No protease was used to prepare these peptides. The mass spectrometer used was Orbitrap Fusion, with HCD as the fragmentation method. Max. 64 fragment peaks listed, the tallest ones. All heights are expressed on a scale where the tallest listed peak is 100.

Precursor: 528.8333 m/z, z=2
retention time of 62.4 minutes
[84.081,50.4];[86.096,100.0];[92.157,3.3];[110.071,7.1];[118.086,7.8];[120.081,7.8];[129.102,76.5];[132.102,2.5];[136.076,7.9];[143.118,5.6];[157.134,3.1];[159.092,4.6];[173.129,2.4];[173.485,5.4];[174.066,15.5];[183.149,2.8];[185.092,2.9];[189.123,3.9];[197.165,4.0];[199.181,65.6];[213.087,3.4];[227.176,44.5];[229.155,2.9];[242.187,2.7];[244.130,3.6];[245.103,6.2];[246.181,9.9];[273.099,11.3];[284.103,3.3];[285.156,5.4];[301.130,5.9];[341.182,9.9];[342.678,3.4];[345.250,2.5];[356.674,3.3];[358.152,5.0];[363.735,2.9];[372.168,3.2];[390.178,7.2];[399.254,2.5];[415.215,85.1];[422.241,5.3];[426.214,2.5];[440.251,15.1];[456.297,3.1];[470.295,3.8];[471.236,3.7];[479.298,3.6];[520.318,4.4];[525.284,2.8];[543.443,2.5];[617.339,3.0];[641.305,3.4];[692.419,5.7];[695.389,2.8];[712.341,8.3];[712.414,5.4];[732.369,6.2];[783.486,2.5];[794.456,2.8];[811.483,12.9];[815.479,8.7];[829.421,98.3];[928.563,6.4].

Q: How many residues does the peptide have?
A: It contains 9 residues.

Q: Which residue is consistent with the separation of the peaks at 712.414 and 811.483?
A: Difference 99.069, in line with valine (V) (residue mass 99.068).

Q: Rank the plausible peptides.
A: KLWNGLVKV
Posterior probability: 0.99

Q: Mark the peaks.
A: 84.08 [imm. K-NH3]; 86.10 [imm. L/I]; 118.09 [y1]; 159.09 [imm. W]; 229.16 [y2-NH3]; 242.19 [b2]; 246.18 [y2]; 285.16 [int NGL]; 345.25 [y3]; 358.15 [int WNG]; 470.30 [b8++]; 471.24 [int LWNG]; 520.32 [precursor-NH3++]; 525.28 [b4-NH3]; 695.39 [b6-NH3]; 712.41 [b6]; 783.49 [a7]; 794.46 [b7-NH3]; 811.48 [b7]; 815.48 [y7]; 928.56 [y8]

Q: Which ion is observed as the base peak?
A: The m/z 86.096 peak is imm. L/I, meaning the immonium ion of leucine or isoleucine.

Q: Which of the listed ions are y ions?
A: y1, y2, y3, y7 and y8.